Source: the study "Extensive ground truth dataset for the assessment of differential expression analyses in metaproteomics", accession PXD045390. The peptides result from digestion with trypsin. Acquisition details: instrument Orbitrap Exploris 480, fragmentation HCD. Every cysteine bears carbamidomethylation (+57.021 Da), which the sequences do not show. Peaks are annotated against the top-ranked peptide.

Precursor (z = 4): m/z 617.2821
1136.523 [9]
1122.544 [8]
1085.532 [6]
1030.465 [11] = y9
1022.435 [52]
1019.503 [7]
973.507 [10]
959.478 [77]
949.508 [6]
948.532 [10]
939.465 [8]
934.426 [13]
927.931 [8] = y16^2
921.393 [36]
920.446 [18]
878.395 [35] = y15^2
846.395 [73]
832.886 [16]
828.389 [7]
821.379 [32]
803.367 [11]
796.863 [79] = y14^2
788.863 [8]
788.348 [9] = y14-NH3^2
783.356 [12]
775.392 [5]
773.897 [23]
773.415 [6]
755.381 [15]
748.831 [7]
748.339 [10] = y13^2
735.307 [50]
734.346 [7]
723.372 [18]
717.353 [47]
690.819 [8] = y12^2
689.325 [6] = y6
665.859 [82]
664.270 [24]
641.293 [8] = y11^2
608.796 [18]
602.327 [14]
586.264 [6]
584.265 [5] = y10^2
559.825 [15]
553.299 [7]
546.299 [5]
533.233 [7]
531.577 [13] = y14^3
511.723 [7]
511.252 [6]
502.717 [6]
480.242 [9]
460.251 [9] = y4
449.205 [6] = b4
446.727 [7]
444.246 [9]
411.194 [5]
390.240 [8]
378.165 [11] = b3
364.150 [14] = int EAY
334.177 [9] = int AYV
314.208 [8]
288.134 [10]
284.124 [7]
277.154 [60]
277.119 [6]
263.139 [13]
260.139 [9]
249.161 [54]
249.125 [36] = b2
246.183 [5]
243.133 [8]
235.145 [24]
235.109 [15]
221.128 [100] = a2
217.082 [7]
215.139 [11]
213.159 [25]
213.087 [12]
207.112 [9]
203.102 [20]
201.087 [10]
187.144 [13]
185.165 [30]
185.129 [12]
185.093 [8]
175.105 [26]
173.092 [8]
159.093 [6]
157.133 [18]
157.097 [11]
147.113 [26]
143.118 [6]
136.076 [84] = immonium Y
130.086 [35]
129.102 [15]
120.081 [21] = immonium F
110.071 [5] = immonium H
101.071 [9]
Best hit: TFEAYVYPDVNHGFHNDSTPR
Estimated confidence: 99%
Modifications: none
Formula: C111H152N30O35
Calculated mass: 2465.1036 Da
Explained intensity: 26%
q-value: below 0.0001
Order not fixed by the main ion series: T1-F2, G13-H15, N16-D17, S18-R21
Probably mixed in: TTYRPDSVTDPDAVGFRDNLVK [z=4] - 147.113 y1 | 203.102 b2 | 246.183 y2 | 734.346 b6 | 821.379 b7 | 920.446 b8 | 948.532 y8 | 1136.523 b10